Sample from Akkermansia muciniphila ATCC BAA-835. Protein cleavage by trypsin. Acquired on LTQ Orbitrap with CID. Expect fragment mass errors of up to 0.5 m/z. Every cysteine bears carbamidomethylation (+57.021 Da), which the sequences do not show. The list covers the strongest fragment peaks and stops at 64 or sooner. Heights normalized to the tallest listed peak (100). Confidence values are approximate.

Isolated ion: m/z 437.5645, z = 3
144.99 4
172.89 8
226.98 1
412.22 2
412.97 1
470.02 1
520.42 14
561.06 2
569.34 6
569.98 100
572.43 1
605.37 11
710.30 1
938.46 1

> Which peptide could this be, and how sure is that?
TAVTDIEMFRK, probability 99%

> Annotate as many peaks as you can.
144.99 → a2
172.89 → b2
412.22 → y6^2
520.42 → y8^2
569.98 → y9^2
605.37 → y10^2
710.30 → y5
938.46 → y7

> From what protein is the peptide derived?
Elongation factor Tu (tuf, B2UQY9), residues 254 to 264.

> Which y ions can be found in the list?
y5, y6, y7, y8, y9 and y10.